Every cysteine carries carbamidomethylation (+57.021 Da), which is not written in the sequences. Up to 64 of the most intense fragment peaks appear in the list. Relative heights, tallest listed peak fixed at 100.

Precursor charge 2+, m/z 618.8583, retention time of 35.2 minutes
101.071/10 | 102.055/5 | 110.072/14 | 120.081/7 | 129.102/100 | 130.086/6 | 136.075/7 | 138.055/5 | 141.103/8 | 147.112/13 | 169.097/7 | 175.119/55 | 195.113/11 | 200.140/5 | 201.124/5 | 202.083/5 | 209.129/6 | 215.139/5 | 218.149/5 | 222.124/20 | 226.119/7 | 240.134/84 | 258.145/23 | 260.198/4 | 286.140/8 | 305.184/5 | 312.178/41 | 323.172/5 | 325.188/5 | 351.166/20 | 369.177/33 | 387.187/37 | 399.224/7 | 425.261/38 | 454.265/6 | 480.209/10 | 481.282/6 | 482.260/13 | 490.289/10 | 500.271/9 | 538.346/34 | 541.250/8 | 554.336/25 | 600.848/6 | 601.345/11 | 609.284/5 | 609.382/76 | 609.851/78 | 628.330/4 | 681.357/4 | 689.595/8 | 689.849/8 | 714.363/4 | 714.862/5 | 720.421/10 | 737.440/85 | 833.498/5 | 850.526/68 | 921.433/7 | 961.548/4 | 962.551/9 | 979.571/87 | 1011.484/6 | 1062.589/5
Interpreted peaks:
175.119 → y1
312.178 → y2
425.261 → y3
538.346 → y4
609.382 → y5
737.440 → y6
850.526 → y7
979.571 → y8
490.289 → y8++
554.336 → y9++
258.145 → b2
387.187 → b3
500.271 → b4
628.330 → b5
1062.589 → b9
720.421 → y6-NH3
833.498 → y7-NH3
961.548 → y8-H2O
481.282 → y8-H2O++
240.134 → b2-H2O
369.177 → b3-H2O
482.260 → b4-H2O
681.357 → b6-H2O
454.265 → b8-H2O++
102.055 → a1
609.851 → p-H2O++
101.071 → immonium Q
110.072 → immonium H
Candidate peptides:
* EKELQALLHR: high
Calculated mass: 1235.6986 Da
Error: +2.8 ppm
Measured neutral mass: 1235.702 Da

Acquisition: Sample origin: Homo sapiens. Conditions of this sample: tag: FLAG. Protein cleavage by trypsin. Fragmentation was done with HCD.